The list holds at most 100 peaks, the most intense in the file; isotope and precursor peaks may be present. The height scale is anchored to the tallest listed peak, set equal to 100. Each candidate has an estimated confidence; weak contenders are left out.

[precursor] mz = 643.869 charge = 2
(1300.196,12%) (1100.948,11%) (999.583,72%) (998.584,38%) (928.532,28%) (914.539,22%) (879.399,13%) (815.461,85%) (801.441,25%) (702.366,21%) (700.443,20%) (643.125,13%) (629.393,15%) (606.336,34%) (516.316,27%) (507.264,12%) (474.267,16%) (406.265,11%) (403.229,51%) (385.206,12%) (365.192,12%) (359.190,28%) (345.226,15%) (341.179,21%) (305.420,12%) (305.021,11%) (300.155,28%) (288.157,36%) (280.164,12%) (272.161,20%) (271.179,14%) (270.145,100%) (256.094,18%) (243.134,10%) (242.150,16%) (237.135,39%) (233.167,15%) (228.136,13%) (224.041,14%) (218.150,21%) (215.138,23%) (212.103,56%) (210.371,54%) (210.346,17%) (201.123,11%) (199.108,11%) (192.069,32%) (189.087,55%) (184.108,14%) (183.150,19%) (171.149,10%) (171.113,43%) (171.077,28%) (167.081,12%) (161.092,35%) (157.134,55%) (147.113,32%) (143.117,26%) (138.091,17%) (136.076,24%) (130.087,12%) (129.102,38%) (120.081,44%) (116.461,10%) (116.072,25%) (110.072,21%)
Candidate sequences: unknown
Measured neutral mass: 1285.723 Da

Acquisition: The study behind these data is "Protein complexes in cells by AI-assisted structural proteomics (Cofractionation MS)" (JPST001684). The sample derives from Bacillus subtilis subsp. subtilis str. 168. Sample details: strain: 168. Enzyme used for proteolysis: trypsin. Instrument of acquisition: Q Exactive.